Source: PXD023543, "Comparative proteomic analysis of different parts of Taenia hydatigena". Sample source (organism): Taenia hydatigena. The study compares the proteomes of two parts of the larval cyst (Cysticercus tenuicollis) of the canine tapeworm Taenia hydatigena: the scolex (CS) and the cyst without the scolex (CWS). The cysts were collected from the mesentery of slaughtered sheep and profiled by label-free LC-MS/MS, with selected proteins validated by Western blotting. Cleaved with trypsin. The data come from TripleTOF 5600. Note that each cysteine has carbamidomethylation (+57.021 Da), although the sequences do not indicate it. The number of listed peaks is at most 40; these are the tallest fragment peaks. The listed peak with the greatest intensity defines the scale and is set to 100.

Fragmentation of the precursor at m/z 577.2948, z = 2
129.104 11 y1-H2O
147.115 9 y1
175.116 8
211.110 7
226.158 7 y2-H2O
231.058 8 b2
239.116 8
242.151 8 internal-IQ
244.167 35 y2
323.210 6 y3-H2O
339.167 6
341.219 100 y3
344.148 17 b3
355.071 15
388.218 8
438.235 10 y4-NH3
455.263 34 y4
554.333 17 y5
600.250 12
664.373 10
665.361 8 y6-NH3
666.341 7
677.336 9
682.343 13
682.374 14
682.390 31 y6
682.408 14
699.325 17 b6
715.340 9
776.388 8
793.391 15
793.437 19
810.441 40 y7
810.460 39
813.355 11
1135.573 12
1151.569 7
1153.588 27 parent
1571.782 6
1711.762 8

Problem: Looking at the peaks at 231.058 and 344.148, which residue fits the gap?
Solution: The gap comes to 113.090. The residue that fits is leucine or isoleucine (L/I), residue mass 113.084.

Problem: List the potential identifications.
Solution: DDIQQVNPPK (99%)

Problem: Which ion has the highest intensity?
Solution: m/z 341.219: y3, the last 3 residues (PPK), charge 1+.

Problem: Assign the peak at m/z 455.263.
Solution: mz=455.263; ion=y4; description=the last 4 residues (NPPK), charge 1+

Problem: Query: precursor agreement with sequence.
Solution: -2.1 ppm, based on a calculated m/z of 577.2960.